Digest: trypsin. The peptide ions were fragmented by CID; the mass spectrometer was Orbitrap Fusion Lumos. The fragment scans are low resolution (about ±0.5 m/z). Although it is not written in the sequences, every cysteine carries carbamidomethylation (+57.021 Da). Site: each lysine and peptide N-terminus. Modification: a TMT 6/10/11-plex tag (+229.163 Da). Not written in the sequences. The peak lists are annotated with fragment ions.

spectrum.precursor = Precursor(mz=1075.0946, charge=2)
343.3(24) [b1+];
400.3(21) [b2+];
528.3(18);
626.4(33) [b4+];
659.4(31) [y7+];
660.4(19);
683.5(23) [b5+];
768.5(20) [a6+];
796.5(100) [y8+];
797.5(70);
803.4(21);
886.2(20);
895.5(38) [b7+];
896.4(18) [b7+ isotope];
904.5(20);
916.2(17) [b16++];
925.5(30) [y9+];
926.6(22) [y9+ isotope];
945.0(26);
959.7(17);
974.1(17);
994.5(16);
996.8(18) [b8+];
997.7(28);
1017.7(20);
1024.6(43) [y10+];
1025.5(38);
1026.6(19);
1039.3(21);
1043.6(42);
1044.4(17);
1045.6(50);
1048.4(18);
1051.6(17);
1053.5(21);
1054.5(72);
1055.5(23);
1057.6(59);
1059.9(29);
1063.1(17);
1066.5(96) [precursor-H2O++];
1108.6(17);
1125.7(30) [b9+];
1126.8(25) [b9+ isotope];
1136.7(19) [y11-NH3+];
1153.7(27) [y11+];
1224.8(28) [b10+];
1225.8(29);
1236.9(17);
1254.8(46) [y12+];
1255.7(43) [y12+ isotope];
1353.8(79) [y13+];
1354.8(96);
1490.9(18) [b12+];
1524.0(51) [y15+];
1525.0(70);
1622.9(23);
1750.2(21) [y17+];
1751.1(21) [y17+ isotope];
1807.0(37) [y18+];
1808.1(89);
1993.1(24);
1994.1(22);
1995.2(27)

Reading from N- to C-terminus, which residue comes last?
Residue: arginine (R).

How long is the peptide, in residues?
It has 19 residues.

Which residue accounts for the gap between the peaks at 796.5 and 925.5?
The observed gap, 129.0, agrees with the residue mass of glutamate (E), 129.0.

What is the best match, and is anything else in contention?
IGPEGLVTEVEHGGILGSR (confidence 99%)